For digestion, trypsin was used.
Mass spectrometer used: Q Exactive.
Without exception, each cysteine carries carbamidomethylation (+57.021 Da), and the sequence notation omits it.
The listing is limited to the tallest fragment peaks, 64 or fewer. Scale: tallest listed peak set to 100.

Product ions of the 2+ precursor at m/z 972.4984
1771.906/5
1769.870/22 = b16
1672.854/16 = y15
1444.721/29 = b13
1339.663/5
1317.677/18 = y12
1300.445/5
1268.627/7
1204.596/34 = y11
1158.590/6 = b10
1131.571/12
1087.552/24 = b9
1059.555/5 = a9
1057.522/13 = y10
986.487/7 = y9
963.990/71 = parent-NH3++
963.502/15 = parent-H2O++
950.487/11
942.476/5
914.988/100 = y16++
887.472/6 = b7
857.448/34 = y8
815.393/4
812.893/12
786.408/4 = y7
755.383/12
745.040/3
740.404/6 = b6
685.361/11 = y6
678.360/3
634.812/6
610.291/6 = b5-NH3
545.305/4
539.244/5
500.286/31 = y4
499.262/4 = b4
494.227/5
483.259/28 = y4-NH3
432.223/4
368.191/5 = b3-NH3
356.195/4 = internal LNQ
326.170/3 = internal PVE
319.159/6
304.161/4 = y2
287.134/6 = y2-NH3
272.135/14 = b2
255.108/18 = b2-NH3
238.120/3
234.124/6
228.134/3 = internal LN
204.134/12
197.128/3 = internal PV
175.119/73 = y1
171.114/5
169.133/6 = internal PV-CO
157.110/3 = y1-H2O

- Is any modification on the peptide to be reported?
  No modifications to list.

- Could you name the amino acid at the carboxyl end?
  Arginine (R)

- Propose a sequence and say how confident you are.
  DRLNQIFAEATGQPVER [very strong]

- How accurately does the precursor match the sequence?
  The calculated value is m/z 972.5003, and the resulting error is -2.0 ppm.

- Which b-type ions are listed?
  b2, b4, b6, b7, b9, b10, b13 and b16.